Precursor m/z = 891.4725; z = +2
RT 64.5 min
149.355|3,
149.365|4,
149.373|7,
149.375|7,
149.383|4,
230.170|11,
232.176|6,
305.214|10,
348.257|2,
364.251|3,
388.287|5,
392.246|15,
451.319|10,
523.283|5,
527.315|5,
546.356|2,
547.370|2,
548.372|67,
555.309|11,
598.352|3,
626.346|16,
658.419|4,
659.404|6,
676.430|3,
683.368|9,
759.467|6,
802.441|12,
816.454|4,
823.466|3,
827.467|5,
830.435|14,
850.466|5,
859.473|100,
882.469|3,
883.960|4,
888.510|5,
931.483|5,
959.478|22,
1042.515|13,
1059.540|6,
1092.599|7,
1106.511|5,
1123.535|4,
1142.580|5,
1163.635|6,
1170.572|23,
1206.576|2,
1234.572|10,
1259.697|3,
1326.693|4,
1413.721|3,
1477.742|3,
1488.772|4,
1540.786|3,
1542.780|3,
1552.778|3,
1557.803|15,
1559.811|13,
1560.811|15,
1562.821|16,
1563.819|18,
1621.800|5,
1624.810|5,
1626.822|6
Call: (+304.21)-SYAGFEM(+15.99)QPK(+304.21), very strong, 99%
Mods: a TMTpro tag on the N-terminus, oxidation on M7 and a TMTpro tag on K10
Chemical formula: C68[13C]14H126N14[15N]4O23S
Calculated monoisotopic mass: 1780.9315 Da
Error: -0.6 ppm
From protein: T-complex protein 1 subunit eta (CCT7, Q99832)
Residues: 221-230
Precursor neutral mass: 1780.930 Da
Cleavage: one end was not made by the enzyme
What each peak is:
305.214	intact tag
364.251	a1
392.246	b1
451.319	y1
527.315	a2
548.372	y2
555.309	b2
598.352	a3
626.346	b3
658.419	y3-H2O
659.404	y3-NH3
676.430	y3
683.368	b4
759.467	y4-CH4SO
802.441	a5
823.466	y4
830.435	b5
859.473	p-CH4SO++
882.469	p-H2O++
888.510	y5-CH4SO
931.483	a6
959.478	b6
1042.515	b7-CH4SO
1092.599	y7-CH4SO
1106.511	b7
1163.635	y8-CH4SO
1170.572	b8-CH4SO
1206.576	a8
1234.572	b8
1326.693	y9-CH4SO

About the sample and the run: This one is from Homo sapiens. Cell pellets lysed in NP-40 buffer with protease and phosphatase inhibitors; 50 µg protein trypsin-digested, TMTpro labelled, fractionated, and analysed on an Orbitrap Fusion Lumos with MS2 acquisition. Experimental condition: strain: GSC456; material: glioblastoma stem cells; health: glioblastoma; fraction: 04. The digesting enzyme was trypsin. Spectra from Orbitrap Fusion Lumos, fragmentation method HCD.